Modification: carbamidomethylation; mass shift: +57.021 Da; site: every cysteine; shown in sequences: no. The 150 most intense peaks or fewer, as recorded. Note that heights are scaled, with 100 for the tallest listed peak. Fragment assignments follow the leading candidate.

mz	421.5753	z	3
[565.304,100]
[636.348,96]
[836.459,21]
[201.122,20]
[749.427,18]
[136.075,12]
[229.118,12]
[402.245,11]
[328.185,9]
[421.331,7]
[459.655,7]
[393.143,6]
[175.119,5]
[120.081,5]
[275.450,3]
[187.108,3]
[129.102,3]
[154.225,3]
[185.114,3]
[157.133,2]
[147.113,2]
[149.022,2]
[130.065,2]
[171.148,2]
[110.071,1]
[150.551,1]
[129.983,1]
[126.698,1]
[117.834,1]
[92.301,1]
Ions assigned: 565.30 y4+, 636.35 y5+, 836.46 y7+, 201.12 a2+, 749.43 y6+, 136.08 Y immonium, 229.12 b2+, 402.25 y3+, 328.19 b3+, 175.12 y1+, 187.11 internal-VS
Interpretation: DLVVSLAYQVR 99%
Chemical formula: C57H95N15O17
Monoisotopic mass: 1261.7030 Da
Precursor mass error: +0.8 ppm
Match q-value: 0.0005
Order not shown by the fragments: D1-L2, Q9-V10

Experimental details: Digested with trypsin. Acquisition was done on Q Exactive.